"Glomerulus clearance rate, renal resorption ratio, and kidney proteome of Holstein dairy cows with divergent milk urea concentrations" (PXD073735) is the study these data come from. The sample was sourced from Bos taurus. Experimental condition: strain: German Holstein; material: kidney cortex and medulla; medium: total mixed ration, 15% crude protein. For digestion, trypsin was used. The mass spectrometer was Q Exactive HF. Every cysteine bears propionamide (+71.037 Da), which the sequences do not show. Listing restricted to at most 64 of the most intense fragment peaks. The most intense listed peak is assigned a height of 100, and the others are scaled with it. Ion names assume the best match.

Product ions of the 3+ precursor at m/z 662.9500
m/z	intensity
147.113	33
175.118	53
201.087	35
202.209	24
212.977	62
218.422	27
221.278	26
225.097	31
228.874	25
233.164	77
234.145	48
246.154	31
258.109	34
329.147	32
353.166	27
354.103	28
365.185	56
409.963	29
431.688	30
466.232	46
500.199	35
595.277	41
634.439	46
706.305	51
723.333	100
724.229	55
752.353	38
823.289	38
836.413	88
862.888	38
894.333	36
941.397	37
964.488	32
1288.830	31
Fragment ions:
y1 +K	147.113
y2 +S	234.145
y3 +M	365.185
y4 +T	466.232
y5 +E	595.277
y6 +Q	723.333
y7 +L	836.413
y8 +Q	964.488
y15++	862.888
b6	724.229
b7 +V	823.289
b8 +A	894.333
y6-NH3	706.305
y6-H2O++	353.166
y13-NH3++	752.353
int AE	201.087
int QE	258.109
int AEQ	329.147
Top candidate: DM[+15.9949]GM[+15.9949]QEVAEQLQETMSK (near certain, 99%)
PTMs: oxidation on M2 and oxidation on M4; Calculated mass: 1985.8380 Da; Mass error: -5.0 ppm; Matched intensity: 58%; Bonds covered: 12 of 16; Protein match: Apoptosis-associated speck-like protein containing a CARD (PYCARD, Q8HXK9); Protein positions: 75-91; Species: Bos taurus; Neutral mass: 1985.828 Da; Residues whose order the peaks leave open: D1-M2, G3-E6